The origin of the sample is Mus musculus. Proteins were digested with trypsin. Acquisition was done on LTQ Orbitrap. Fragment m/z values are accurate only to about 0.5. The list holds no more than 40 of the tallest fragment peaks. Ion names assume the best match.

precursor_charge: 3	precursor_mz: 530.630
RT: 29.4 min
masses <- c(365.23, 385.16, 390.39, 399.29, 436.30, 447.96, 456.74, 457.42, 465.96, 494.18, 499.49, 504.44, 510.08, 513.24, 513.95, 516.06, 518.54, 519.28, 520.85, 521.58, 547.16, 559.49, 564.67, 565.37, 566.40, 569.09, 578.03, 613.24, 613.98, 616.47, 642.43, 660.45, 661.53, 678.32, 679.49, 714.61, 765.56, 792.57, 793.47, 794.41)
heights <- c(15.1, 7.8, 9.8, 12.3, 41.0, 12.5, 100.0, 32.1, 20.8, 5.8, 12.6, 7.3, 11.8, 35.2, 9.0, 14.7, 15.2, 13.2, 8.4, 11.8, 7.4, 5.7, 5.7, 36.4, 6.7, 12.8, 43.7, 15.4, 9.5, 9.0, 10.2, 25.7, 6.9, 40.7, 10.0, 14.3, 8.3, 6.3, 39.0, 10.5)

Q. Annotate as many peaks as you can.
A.
365.23 y(3) +PSR(+6.02)
436.30 y(4) +A
565.37 y(5) +E
678.32 y(6) +L
793.47 y(7) +D
465.96 y(8)²⁺ +H
616.47 y(11)²⁺ +VTT
714.61 y(13)²⁺ +PV
559.49 b(5)
660.45 b(6) +T
399.29 b(7)²⁺ +H
456.74 b(8)²⁺ +D
513.24 b(9)²⁺ +L
578.03 b(10)²⁺ +E
642.43 b(6)-H2O
390.39 b(7)-H2O²⁺
447.96 b(8)-H2O²⁺
504.44 b(9)-H2O²⁺
566.40 y(5) iso1
661.53 b(6) iso1
679.49 y(6) iso1
794.41 y(7) iso1

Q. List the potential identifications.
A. R(+6.02)PVVTTHDLEAPSR(+6.02)
Assignment confidence: 0.99